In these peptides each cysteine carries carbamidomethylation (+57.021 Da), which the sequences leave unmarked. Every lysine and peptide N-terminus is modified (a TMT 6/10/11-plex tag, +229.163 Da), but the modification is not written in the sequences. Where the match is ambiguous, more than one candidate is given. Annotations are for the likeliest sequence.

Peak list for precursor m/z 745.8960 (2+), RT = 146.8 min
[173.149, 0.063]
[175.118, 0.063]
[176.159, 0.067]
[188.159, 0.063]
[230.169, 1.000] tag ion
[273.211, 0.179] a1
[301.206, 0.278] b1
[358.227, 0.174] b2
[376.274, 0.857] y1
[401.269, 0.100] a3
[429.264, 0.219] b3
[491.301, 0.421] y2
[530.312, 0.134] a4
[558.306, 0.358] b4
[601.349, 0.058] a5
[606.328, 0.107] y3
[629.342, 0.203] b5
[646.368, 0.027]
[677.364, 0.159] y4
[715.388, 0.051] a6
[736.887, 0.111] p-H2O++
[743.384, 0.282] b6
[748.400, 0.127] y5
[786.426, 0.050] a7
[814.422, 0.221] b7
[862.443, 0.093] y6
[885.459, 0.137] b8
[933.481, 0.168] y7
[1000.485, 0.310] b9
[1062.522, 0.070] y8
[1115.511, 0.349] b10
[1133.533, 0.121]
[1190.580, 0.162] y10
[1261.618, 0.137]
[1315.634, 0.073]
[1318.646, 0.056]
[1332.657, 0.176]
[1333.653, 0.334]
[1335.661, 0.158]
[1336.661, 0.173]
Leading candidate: AGAEANAADDK [99%]
PTMs: only the fixed ones
Monoisotopic mass: 1489.7778 Da
Backbone bonds with an ion: 10 of 10
Source protein: Uncharacterized protein (CHLRE_17g735350v5, A0A2K3CRC2)
Measured neutral mass: 1489.777 Da

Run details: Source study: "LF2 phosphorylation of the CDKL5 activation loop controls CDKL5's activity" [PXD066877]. Derived from Chlamydomonas reinhardtii. Flagella proteins separated by SDS-PAGE, in-gel trypsin digestion, TMT 6-plex labelling, high-pH reversed-phase fractionation (8 fractions) or Fe-NTA phosphopeptide enrichment; nanoLC C18 on Q Exactive Plus or Orbitrap Fusion. The sample: method: TMT 6-plex, Q Exactive Plus. The proteins had been digested by trypsin. Fragmentation by HCD.